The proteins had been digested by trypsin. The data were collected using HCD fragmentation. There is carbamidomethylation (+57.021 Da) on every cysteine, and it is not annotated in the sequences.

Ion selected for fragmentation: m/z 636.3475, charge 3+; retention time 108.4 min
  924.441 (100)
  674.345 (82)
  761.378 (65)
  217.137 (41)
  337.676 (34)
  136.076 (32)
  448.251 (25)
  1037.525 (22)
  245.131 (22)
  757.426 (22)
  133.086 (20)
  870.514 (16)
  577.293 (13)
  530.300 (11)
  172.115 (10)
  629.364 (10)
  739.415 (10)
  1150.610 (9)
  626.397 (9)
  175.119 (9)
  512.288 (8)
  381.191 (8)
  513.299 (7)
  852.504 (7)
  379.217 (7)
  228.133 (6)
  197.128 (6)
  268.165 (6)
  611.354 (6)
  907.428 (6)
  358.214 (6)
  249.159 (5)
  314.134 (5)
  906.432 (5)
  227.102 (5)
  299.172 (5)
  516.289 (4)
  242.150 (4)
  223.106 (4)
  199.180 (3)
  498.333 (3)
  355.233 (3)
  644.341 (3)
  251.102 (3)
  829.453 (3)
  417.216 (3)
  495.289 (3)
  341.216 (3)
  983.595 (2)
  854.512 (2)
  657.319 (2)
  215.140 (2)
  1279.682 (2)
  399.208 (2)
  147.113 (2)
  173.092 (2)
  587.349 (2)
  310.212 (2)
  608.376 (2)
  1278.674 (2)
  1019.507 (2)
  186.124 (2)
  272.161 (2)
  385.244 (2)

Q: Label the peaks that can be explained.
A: 175.119: y1 | 448.251: y4 | 577.293: y5 | 674.345: y6 | 337.676: y6^2 | 761.378: y7 | 381.191: y7^2 | 924.441: y8 | 1037.525: y9 | 1150.610: y10 | 1278.674: y11 | 245.131: b2 | 358.214: b3 | 530.300: b5 | 629.364: b6 | 757.426: b7 | 870.514: b8 | 983.595: b9 | 657.319: y6-NH3 | 906.432: y8-H2O | 1019.507: y9-H2O | 512.288: b5-H2O | 611.354: b6-H2O | 739.415: b7-H2O | 852.504: b8-H2O | 217.137: a2 | 173.092: internal-TA | 197.128: internal-LT-H2O | 215.140: internal-LT | 223.106: internal-YS-CO | 227.102: internal-PE | 228.133: internal-VQ | 242.150: internal-QL | 251.102: internal-YS | 272.161: internal-TAV | 299.172: internal-AVQ | 314.134: internal-SPE | 341.216: internal-VQL | 355.233: internal-QLL | 385.244: internal-LTAV | 136.076: Y immonium | 907.428: y8-H2O+i | 1279.682: y11+i

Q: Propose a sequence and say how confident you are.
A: MLLTAVQLLYSPESSVR
P(correct): 0.99

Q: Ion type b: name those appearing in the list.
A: b2, b3, b5, b6, b7, b8 and b9.

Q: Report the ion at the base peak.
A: m/z 924.441 represents y8, namely the last 8 residues (YSPESSVR), charge 1+.

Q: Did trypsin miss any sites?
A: No missed cleavages.

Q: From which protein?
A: Nucleolar pre-ribosomal-associated protein 1 (URB1, O60287), residues 1450 to 1466.